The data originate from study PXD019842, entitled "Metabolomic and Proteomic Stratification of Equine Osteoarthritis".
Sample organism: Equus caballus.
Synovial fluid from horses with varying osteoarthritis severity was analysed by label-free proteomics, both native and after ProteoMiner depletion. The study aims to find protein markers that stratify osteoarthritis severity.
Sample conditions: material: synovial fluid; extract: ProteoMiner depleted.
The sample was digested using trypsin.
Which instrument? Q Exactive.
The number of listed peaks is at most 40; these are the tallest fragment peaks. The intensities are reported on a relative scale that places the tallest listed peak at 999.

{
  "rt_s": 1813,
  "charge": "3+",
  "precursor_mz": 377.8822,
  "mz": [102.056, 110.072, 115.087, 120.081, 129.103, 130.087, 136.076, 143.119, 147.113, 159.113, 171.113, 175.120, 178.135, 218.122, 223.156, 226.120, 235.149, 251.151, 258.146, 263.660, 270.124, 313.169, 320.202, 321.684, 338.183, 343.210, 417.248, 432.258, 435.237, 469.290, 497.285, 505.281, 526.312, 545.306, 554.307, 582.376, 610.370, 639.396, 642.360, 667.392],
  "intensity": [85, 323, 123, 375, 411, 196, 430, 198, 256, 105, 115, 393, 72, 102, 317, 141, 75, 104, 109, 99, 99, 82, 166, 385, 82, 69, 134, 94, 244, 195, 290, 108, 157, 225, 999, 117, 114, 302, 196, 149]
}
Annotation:
y1 +R 175.120
y2 +Y 338.183
y3 +P 435.237
y3++ 218.122
b3 +SVR 343.210
b5 +PG 497.285
b6 +L 610.370
a2 159.113
a5 469.290
a6 582.376
internal-GLS 258.146
Imm-Y 136.076
Possible identities:
1. SVRPGLSPYR [0.99]
Molecular formula: C50H82N16O14; Precursor error: +4.5 ppm; Backbone bonds with an ion: 6 of 9; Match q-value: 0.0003; Protein match: Neutral alpha-glucosidase AB (GANAB, F7C4H8); Protein positions: 52-61; Protein's organism: Equus caballus; Residues whose order the peaks leave open: S1-R3, P4-G5